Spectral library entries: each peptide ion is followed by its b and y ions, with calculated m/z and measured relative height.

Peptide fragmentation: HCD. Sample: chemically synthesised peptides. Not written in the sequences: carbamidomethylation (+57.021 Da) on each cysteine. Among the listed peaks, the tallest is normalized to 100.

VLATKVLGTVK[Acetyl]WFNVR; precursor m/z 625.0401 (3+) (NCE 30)
    175.119 -> I=12.0 "y1"
    213.160 -> I=24.0 "b2"
    274.187 -> I=3.0 "y2"
    284.197 -> I=3.0 "b3"
    361.193 -> I=3.0 "y5++"
    385.245 -> I=3.0 "b4"
    388.230 -> I=16.0 "y3"
    446.245 -> I=19.0 "y6++"
    513.340 -> I=12.0 "b5"
    535.299 -> I=48.0 "y4"
    612.408 -> I=8.0 "b6"
    721.378 -> I=100.0 "y5"
    725.492 -> I=8.0 "b7"
    744.938 -> I=4.0 "y12++"
    782.513 -> I=4.0 "b8"
    795.462 -> I=9.0 "y13++"
    830.980 -> I=43.0 "y14++"
    883.561 -> I=14.0 "b9"
    887.522 -> I=9.0 "y15++"
    891.484 -> I=54.0 "y6"
    982.630 -> I=11.0 "b10"
    990.552 -> I=7.0 "y7"
    1148.621 -> I=16.0 "y9"
    1261.705 -> I=13.0 "y10"
    1360.774 -> I=3.0 "y11"

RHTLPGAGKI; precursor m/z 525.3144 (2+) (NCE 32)
    132.102 -> I=5.0 "y1"
    260.197 -> I=18.0 "y2"
    294.167 -> I=10.0 "b2"
    317.218 -> I=16.0 "y3"
    331.690 -> I=7.0 "b6++"
    367.209 -> I=6.0 "b7++"
    395.215 -> I=11.0 "b3"
    459.767 -> I=13.0 "b9++"
    508.299 -> I=74.0 "b4"
    542.330 -> I=41.0 "y6"
    662.373 -> I=16.0 "b6"
    733.410 -> I=59.0 "b7"
    790.432 -> I=100.0 "b8"
    918.527 -> I=10.0 "b9"

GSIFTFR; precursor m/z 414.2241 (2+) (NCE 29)
    145.061 -> I=6.0 "b2"
    175.119 -> I=8.0 "y1"
    258.145 -> I=7.0 "b3"
    322.187 -> I=6.0 "y2"
    423.235 -> I=27.0 "y3"
    570.303 -> I=100.0 "y4"
    683.388 -> I=14.0 "y5"

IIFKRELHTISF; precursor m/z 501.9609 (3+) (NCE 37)
    166.086 -> I=100.0 "y1"
    227.175 -> I=21.0 "b2"
    253.118 -> I=58.0 "y2"
    519.316 -> I=30.0 "b8++"
    565.819 -> I=1.0 "y9++"
    569.840 -> I=19.0 "b9++"
    626.382 -> I=2.0 "b10++"
    639.354 -> I=2.0 "y10++"
    669.898 -> I=1.0 "b11++"
    695.896 -> I=2.0 "y11++"
    787.482 -> I=4.0 "b6"
    900.567 -> I=3.0 "b7"
    1037.625 -> I=2.0 "b8"

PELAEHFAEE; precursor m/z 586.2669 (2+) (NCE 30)
    148.060 -> I=22.0 "y1"
    227.103 -> I=100.0 "b2"
    277.103 -> I=12.0 "y2"
    339.166 -> I=44.0 "b6++"
    340.187 -> I=12.0 "b3"
    412.701 -> I=34.0 "b7++"
    448.219 -> I=52.0 "b8++"
    495.209 -> I=10.0 "y4"
    512.740 -> I=47.0 "b9++"
    540.266 -> I=13.0 "b5"
    632.267 -> I=16.0 "y5"
    677.325 -> I=33.0 "b6"
    824.394 -> I=22.0 "b7"
    832.347 -> I=21.0 "y7"
    895.431 -> I=23.0 "b8"
    945.431 -> I=54.0 "y8"
    1074.474 -> I=30.0 "y9"

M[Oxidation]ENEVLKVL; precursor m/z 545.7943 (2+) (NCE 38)
    132.102 -> I=46.0 "y1"
    231.170 -> I=65.0 "y2"
    277.085 -> I=68.0 "b2"
    359.265 -> I=84.0 "y3"
    391.128 -> I=40.0 "b3"
    472.349 -> I=25.0 "y4"
    520.171 -> I=100.0 "b4"
    571.418 -> I=8.0 "y5"
    619.239 -> I=51.0 "b5"
    700.460 -> I=4.0 "y6"
    732.323 -> I=15.0 "b6"
    814.503 -> I=9.0 "y7"

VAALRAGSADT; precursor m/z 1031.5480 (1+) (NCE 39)
    120.066 -> I=2.0 "y1"
    171.113 -> I=63.0 "b2"
    235.092 -> I=3.0 "y2"
    242.150 -> I=100.0 "b3"
    355.234 -> I=11.0 "b4"
    511.335 -> I=34.0 "b5"
    582.372 -> I=4.0 "b6"
    639.394 -> I=2.0 "b7"
    677.321 -> I=4.0 "y7"
    726.426 -> I=4.0 "b8"
    797.463 -> I=6.0 "b9"
    912.490 -> I=61.0 "b10"